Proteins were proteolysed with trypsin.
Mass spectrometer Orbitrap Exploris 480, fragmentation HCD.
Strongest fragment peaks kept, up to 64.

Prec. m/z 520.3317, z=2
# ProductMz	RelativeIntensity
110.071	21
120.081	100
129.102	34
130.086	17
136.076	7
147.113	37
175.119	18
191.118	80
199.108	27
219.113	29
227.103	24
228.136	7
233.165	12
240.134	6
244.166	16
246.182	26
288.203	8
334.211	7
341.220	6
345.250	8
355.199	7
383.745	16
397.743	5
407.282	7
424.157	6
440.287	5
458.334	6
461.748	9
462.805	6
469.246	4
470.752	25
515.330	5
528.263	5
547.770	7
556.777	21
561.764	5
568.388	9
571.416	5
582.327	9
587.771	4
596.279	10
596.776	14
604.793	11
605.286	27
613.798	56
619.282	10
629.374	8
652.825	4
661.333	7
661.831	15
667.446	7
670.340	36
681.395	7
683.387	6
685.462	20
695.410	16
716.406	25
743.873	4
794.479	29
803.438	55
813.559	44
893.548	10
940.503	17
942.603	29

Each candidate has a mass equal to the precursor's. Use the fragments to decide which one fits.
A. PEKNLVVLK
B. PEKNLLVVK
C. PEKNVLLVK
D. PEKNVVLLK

Select B (PEKNLLVVK).

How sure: confident, 99%
Assignments: y1+ +K (147.113), y2+ +V (246.182), y3+ +V (345.250), y4+ +L (458.334), y5+ +L (571.416), y6+ +N (685.462), y7+ +K (813.559), y7++ (407.282), y8+ +E (942.603), b2+ +PE (227.103), b3+ +K (355.199), b4+ +N (469.246), b5+ +L (582.327), b6+ +L (695.410), b7+ +V (794.479), b7++ (397.743), b8+ +V (893.548), y1-H2O+ (129.102), y1-NH3+ (130.086), a2+ (199.108), NLL internal (341.220), NLLV internal (440.287)